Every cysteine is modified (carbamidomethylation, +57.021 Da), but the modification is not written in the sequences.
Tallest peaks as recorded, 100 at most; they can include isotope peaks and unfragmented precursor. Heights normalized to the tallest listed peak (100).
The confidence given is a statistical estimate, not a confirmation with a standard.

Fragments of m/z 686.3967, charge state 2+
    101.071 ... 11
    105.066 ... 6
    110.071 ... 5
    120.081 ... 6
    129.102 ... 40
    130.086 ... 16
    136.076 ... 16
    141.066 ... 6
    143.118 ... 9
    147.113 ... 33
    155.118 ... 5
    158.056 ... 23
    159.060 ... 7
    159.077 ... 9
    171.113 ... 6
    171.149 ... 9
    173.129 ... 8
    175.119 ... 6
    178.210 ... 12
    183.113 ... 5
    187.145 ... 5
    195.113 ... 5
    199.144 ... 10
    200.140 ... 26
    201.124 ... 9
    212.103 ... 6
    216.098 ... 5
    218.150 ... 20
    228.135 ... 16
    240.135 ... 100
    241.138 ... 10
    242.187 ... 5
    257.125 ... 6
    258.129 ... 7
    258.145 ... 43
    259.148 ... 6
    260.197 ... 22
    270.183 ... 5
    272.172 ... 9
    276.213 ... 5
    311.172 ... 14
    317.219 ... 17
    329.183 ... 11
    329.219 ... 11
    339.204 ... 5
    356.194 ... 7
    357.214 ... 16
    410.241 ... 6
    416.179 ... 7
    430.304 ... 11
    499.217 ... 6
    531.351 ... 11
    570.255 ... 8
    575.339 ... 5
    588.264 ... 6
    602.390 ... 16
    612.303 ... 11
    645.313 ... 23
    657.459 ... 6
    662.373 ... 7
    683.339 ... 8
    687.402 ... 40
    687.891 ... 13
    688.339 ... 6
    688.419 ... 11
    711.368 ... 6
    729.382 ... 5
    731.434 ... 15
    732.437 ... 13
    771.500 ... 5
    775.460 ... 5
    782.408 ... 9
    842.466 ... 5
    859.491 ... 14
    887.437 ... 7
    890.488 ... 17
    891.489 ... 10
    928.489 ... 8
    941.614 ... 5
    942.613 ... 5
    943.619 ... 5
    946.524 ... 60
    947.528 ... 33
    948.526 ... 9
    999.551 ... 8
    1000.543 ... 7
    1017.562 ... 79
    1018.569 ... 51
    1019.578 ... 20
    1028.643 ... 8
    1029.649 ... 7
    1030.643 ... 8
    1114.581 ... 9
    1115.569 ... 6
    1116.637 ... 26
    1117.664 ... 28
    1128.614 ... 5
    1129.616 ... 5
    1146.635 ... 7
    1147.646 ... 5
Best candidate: no confident match
Neutral mass: 1370.779 Da

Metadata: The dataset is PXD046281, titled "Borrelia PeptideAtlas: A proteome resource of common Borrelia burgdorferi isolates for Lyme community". Sample organism: Borreliella burgdorferi. Recorded for this sample: run type: fraction series; strain: B31-5A4; extract: total proteome, high pH reversed-phase fractionation; fraction: fraction 14.